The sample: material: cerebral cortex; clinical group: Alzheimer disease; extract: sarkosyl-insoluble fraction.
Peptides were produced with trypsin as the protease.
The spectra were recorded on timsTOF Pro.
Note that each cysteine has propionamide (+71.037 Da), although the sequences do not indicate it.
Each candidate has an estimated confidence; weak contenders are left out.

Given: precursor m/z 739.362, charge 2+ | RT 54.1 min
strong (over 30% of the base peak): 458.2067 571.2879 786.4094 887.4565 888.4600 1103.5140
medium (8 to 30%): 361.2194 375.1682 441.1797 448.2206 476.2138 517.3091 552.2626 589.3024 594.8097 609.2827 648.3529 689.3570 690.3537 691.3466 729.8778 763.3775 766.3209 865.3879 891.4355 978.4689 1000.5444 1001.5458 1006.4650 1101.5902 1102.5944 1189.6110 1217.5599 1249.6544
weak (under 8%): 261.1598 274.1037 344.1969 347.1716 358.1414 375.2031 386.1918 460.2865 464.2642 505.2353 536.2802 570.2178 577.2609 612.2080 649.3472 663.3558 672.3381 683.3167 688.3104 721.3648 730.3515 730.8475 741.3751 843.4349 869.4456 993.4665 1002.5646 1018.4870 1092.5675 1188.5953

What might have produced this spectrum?
IFNPDQDMGVVSR
Match confidence: firm, 99%

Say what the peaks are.
261.1598 -> b2 | 344.1969 -> y3-NH3 | 361.2194 -> y3 | 375.2031 -> b3 | 460.2865 -> y4 | 517.3091 -> y5 | 552.2626 -> y10²⁺ | 609.2827 -> y11²⁺ | 648.3529 -> y6 | 730.3515 -> precursor-H2O²⁺ | 730.8475 -> precursor-NH3²⁺ | 763.3775 -> y7 | 891.4355 -> y8 | 1006.4650 -> y9 | 1103.5140 -> y10 | 1217.5599 -> y11

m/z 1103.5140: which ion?
You are looking at y10 at m/z 1103.5140, which corresponds to the last 10 residues (PDQDMGVVSR), charge 1+.

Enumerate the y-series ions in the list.
y3, y4, y5, y6, y7, y8, y9, y10 and y11.

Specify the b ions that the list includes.
b2 and b3.

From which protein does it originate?
Isoform S of Pituitary adenylate cyclase-activating polypeptide type I receptor (ADCYAP1R1, P41586-3), residues 83 to 95.